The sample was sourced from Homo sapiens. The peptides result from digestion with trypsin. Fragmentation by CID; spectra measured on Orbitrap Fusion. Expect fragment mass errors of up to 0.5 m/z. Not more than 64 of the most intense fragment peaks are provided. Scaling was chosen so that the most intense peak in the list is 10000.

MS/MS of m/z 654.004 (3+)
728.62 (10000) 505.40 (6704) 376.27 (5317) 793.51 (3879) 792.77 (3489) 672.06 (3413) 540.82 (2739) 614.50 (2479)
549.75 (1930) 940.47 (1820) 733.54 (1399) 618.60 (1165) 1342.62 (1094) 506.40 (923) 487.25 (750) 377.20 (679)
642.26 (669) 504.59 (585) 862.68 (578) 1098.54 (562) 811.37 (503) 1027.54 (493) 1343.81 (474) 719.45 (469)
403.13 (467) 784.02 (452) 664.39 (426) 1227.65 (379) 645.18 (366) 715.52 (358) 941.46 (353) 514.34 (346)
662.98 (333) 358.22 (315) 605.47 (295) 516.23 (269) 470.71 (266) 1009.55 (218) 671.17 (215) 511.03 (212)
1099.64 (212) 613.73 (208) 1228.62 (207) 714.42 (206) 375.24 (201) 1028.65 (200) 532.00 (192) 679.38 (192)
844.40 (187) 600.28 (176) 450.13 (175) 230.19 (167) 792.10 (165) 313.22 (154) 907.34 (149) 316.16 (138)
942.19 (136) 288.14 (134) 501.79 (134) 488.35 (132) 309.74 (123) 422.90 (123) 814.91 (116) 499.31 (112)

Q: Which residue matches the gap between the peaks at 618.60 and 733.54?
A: The difference is 114.94, which corresponds to aspartate (D), residue mass 115.03.

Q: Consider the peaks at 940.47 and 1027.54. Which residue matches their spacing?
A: The step is 87.07; serine (S) has residue mass 87.03 and matches it.

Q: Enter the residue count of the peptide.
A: 13 residues in total.

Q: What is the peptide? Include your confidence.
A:
1) (tmt)-GYVDFESAEDLEK(tmt) (confident)

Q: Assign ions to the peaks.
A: y1 +K(tmt) (376.27), y2 +E (505.40), y3 +L (618.60), y4 +D (733.54), y7 2+ +SAE (511.03), b4 (664.39), b5 +F (811.37), b6 +E (940.47), b6 2+ (470.71), b7 +S (1027.54), b7 2+ (514.34), b8 +A (1098.54), b8 2+ (549.75), b9 +E (1227.65), b9 2+ (614.50), b10 +D (1342.62), b10 2+ (672.06), b11 2+ +L (728.62), b12 2+ +E (792.77), y2-H2O (487.25), y4-H2O (715.52), b7-H2O (1009.55), b8-H2O 2+ (540.82), b9-H2O 2+ (605.47), b10-H2O 2+ (662.98), b11-H2O 2+ (719.45), b12-H2O 2+ (784.02), y1 13C (377.20), y2-H2O 13C (488.35), y2 13C (506.40), b6 13C (941.46), b7 13C (1028.65), b8 13C (1099.64), b9 13C (1228.62), b10 13C (1343.81)

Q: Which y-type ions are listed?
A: y1, y2, y3, y4 and y7.

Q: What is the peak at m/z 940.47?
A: The peak at m/z 940.47 belongs to b6, i.e. the first 6 residues (GYVDFE), charge 1+.

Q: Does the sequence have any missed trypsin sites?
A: None present.